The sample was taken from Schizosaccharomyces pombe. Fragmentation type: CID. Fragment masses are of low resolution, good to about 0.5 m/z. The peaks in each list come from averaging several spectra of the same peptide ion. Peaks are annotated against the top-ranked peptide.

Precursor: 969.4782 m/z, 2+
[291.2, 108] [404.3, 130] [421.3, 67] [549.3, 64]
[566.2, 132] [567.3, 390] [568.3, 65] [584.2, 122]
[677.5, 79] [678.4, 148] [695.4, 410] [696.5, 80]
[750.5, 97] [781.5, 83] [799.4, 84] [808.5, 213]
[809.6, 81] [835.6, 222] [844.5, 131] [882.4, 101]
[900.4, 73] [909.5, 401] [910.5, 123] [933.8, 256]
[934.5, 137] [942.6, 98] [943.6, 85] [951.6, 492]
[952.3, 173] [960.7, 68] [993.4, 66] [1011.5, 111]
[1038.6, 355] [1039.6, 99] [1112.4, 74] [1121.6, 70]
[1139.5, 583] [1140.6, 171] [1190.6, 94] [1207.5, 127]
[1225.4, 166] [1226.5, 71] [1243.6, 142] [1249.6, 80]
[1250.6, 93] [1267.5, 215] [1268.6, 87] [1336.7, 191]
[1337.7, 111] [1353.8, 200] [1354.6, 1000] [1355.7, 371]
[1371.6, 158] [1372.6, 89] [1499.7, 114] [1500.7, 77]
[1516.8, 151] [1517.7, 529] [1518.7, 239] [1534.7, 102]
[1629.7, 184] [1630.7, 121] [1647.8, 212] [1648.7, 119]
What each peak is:
291.2 y3 +GSK
404.3 y4 +L
567.3 y5 +Y
695.4 y6 +Q
808.5 y7 +L
909.5 y8 +T
1038.6 y9 +E
1139.5 y10 +T
1267.5 y11 +Q
1354.6 y12 +S
1517.7 y13 +Y
844.5 y15^2 +GL
421.3 b4
584.2 b5 +Y
799.4 b7 +SQ
900.4 b8 +T
1243.6 b11 +ETL
1371.6 b12 +Q
1534.7 b13 +Y
1647.8 b14 +L
549.3 y5-H2O
677.5 y6-H2O
1121.6 y10-H2O
1249.6 y11-H2O
1250.6 y11-NH3
1336.7 y12-H2O
1499.7 y13-H2O
750.5 y13-H2O^2
835.6 y15-H2O^2
566.2 b5-H2O
882.4 b8-H2O
1011.5 b9-H2O
1112.4 b10-H2O
1629.7 b14-H2O
960.7 p-H2O^2
568.3 y5+i
696.5 y6+i
809.6 y7+i
910.5 y8+i
1039.6 y9+i
1140.6 y10+i
1268.6 y11+i
1355.7 y12+i
1372.6 b12+i
1518.7 y13+i
1630.7 b14-H2O+i
1648.7 b14+i
Putative peptide: SYGLYSQTETLQYLGSK, 99%
Modified residues: none; Calculated monoisotopic mass: 1936.9418 Da; Bonds covered: 12 of 16; Source protein: Probable DNA-directed RNA polymerase I subunit RPA2 (rpa2, Q9P7X8); Protein positions: 294-310; Order not fixed by the main ion series: S1-Y2, G3-L4, G15-K17